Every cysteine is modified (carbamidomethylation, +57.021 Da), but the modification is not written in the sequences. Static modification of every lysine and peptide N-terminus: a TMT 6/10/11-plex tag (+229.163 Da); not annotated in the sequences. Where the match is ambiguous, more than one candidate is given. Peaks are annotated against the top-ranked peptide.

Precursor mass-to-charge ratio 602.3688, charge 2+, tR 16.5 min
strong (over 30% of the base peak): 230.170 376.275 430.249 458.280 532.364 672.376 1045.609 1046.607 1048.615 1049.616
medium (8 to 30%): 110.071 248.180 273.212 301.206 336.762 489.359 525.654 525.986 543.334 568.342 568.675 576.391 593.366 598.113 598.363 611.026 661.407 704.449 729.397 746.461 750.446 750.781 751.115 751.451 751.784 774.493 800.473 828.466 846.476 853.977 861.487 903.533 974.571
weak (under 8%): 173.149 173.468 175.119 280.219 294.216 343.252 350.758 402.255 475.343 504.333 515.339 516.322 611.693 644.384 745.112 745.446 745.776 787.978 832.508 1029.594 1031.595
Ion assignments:
mz,ion
230.170,cleaved tag
376.275,y1+
532.364,y3+
672.376,b4+
430.249,b2+
774.493,y5+
661.407,y4+
828.466,b6+
903.533,y6+
729.397,b5+
301.206,b1+
543.334,b3+
593.366,parent-H2O++
273.212,a1+
800.473,a6+
402.255,a2+
475.343,y2+
515.339,a3+
644.384,y4-NH3+
Rank 1: AELEGVK (prob. 60%); or AEIEGVK (prob. 35%)

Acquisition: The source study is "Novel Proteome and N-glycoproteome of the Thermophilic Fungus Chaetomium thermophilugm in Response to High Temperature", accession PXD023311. Organism(s): Thermochaetoides thermophila. Recorded for this sample: strain: CGMCC 3.17990; material: mycelium; medium: CCM medium; time: 3 days growth; temperature: 30, 50 and 55 °C mixed in one TMT set; fraction: 11. Proteins were proteolysed with trypsin. Spectra were acquired by HCD fragmentation; the instrument was Q Exactive Plus.